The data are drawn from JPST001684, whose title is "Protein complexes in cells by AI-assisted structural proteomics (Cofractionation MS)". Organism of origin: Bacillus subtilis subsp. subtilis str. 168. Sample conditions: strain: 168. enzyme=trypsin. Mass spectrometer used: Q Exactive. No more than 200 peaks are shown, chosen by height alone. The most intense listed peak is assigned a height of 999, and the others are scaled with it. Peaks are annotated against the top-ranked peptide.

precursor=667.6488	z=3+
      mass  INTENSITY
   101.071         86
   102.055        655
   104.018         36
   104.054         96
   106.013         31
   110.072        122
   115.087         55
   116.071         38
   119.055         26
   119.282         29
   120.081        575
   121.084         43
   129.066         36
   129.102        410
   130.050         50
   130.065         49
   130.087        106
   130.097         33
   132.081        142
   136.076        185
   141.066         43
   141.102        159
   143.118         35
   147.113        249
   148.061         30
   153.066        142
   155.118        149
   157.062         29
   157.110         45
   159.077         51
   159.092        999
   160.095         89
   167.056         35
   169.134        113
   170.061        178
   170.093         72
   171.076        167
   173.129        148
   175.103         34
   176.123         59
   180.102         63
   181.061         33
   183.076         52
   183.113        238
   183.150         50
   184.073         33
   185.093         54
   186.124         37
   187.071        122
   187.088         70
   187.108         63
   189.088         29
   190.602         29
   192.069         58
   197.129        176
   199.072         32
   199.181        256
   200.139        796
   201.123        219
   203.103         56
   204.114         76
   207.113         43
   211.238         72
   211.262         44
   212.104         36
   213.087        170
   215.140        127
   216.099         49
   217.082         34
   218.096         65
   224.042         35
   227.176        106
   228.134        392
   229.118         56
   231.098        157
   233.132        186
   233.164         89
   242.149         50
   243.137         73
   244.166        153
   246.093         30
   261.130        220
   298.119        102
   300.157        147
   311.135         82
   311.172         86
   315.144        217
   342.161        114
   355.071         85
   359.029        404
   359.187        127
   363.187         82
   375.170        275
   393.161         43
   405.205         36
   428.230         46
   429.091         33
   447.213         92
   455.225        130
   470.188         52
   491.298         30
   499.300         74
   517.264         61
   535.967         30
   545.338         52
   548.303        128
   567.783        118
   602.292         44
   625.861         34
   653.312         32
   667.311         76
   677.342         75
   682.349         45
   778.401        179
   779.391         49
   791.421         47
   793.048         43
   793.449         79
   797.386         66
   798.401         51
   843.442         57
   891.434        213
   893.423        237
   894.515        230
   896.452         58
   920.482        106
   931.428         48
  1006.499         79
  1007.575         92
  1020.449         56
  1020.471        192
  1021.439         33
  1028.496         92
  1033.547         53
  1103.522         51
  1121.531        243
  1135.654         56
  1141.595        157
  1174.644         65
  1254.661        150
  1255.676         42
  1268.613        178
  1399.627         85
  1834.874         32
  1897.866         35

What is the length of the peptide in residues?
Number of residues: 17.

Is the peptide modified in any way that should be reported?
Yes; oxidation on M3.

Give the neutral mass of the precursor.
1999.925 Da, which is the difference m/z − 1.00728 multiplied by 3.

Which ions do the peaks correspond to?
y1 = 147.113; y3 = 363.187; y5 = 548.303; y6 = 677.342; y7 = 778.401; y8 = 893.423; y8(2+) = 447.213; y9 = 1006.499; y10 = 1121.531; y11 = 1268.613; y12 = 1399.627; b2 = 228.134; b3 = 375.170; b5 = 602.292; y1-H2O = 129.102; y1-NH3 = 130.087; y10-H2O = 1103.522; b3-CH4SO = 311.172; b8-CH4SO = 931.428; a2 = 200.139; NMF internal = 393.161; imm E = 102.055; imm M = 104.054; imm F = 120.081; imm F iso1 = 121.084

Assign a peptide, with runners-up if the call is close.
NLM(+15.99)LNMFDIDTEGKTDK (95%)

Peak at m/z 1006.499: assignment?
m/z 1006.499, ion y9, the last 9 residues (IDTEGKTDK), charge 1+.

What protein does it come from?
Probable NADH-dependent butanol dehydrogenase 2 (yugK, O05240), residues 306 to 322.